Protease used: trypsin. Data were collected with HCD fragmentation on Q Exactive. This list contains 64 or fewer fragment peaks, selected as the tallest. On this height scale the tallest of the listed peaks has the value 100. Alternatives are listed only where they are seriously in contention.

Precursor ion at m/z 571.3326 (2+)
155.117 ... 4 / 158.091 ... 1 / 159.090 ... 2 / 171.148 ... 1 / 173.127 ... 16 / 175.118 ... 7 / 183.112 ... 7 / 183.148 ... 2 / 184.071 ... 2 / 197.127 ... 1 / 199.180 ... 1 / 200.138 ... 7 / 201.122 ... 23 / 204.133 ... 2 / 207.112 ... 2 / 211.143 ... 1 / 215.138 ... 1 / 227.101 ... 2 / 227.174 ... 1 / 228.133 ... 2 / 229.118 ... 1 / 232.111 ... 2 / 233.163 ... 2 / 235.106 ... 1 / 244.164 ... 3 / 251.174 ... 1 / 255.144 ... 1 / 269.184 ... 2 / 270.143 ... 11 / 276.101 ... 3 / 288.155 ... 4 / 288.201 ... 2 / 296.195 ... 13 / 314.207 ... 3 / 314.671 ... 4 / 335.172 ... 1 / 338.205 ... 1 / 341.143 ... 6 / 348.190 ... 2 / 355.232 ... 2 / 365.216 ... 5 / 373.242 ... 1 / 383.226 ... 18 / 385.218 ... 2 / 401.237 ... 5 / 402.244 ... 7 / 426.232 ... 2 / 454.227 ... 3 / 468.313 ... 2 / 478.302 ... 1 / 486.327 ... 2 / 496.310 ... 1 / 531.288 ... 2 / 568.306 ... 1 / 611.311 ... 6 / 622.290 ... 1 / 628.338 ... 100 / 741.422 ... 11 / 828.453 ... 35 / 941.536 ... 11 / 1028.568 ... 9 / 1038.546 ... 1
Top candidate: LSLSIPENIR [high]
Mass error: +0.3 ppm
Share of listed intensity explained: 84%
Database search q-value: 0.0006
Ion assignments:
ion	m/z
y1 +R	175.118
y2 +I	288.201
y3 +N	402.244
y4 +E	531.288
y5 +P	628.338
y5++	314.671
y6 +I	741.422
y7 +S	828.453
y8 +L	941.536
y9 +S	1028.568
b2 +LS	201.122
b3 +L	314.207
b4 +S	401.237
y1-NH3	158.091
y3-NH3	385.218
y5-NH3	611.311
b2-H2O	183.112
b3-H2O	296.195
b4-H2O	383.226
b5-H2O	496.310
a2	173.127
a4	373.242
int(IP-CO)	183.148
int(NI-CO)	200.138
int(IP)	211.143
int(PE)	227.101
int(NI)	228.133
int(SLS-H2O)	270.143
int(SLS)	288.155
int(PEN)	341.143
int(IPEN)	454.227